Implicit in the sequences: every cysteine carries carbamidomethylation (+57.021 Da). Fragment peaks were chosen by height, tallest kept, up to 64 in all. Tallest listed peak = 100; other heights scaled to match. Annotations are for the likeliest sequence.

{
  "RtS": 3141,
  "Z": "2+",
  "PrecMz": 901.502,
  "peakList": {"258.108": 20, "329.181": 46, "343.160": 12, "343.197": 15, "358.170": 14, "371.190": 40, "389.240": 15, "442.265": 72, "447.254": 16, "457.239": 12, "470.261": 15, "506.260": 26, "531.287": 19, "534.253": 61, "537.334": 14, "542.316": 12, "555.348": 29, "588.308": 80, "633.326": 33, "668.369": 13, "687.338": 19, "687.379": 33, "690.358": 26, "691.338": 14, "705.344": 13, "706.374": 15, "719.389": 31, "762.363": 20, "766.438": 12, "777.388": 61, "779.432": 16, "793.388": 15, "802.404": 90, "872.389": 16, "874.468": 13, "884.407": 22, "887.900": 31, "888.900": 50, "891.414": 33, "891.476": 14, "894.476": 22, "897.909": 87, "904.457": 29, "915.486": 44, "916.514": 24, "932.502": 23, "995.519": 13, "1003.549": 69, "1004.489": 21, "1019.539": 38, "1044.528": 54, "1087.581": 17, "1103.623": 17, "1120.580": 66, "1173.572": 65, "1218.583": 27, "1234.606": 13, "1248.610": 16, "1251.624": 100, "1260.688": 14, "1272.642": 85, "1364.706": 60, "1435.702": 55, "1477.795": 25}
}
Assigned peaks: b(5) (542.316); y(8) (916.514); y(9) (1003.549); y(12) (1260.688)
Proposed peptides:
  VISLESAVSSQTALIQR (weak, 60%)

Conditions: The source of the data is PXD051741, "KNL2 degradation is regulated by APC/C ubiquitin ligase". Source species: Arabidopsis thaliana. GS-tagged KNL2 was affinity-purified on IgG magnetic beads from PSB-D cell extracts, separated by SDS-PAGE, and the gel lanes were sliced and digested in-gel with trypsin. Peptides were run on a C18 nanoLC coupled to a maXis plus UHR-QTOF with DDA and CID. The sample: extract: IgG bead affinity purification, in-gel tryptic digest. Proteins were proteolysed with trypsin. Acquisition was done on maXis.